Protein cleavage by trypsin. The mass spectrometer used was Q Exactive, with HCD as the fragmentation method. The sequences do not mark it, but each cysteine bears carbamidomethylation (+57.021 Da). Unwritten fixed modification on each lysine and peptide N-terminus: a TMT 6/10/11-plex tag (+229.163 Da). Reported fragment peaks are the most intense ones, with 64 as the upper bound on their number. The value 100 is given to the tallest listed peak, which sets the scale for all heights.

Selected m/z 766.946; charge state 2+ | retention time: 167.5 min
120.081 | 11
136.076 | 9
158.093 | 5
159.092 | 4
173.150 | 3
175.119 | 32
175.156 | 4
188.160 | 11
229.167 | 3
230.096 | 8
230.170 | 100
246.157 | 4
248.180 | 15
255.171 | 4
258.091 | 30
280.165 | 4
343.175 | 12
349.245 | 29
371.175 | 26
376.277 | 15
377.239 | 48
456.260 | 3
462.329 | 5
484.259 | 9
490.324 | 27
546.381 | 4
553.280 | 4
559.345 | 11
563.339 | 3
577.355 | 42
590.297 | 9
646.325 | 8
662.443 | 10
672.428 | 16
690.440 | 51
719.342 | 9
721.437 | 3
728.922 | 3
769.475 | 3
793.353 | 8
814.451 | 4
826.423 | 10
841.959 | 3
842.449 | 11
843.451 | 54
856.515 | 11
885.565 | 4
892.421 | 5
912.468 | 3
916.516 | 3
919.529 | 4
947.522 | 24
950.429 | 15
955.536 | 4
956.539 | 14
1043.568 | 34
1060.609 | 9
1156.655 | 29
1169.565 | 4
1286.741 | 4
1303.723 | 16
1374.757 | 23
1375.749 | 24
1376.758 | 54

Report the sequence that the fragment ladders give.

Precursor (2+) at m/z 766.946: neutral mass 1531.877 Da.

y-ion series, C-terminus onward, starting at 19.018 (water plus a proton):
y1 175.119: +156.101 = R
y2 246.157: +71.038 = A
y? 843.451: +597.294 = a gap, not read here
y? 956.539: +113.088 = L/I
y? 1043.568: +87.029 = S
y? 1156.655: +113.087 = L/I
MH+ exceeds the last y ion by 376.23, corresponding to F with the terminal +229.16

b ions, from the N-terminus, starting at a proton (1.007):
b1 377.239: +376.232 = F with the terminal +229.16
b2 490.324: +113.085 = L/I
b3 577.355: +87.031 = S
b4 690.440: +113.085 = L/I
b6 947.522: +257.082 = a gap consistent with C(+57.02) + P, or E + Q
b7 1060.609: +113.087 = L/I

Across the two ladders, b 1060.609 to the complement of y 246.157: 227.13 = a gap consistent with A + R, or L/I + N, or Q + V

Combined: FLSL[gap 257.082]L[gap 227.13]AR. These steps give only the mass of each gap. L is written for L/I.

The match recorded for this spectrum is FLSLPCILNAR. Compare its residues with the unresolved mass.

PC[+57.0215] accounts for the 257.082 gap (calc. 257.083).
LN accounts for the 227.13 gap (calc. 227.127).
Calculated mass 1531.875 Da; observed 1531.877 Da.

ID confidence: 99%
Ion assignments:
120.081: F immonium
158.093: y1-NH3+
175.119: y1+
230.096: int. PC-CO
230.170: whole tag
246.157: y2+
258.091: int. PC
343.175: y3-NH3+
349.245: a1+
371.175: int. LPC
377.239: b1+
456.260: y4-NH3+
462.329: a2+
484.259: int. LPCI
490.324: b2+
559.345: b3-H2O+
577.355: b3+
662.443: a4+
672.428: b4-H2O+
690.440: b4+
769.475: b5-H2O+
826.423: y7-NH3+
843.451: y7+
919.529: a6+
947.522: b6+
956.539: y8+
1043.568: y9+
1060.609: b7+
1156.655: y10+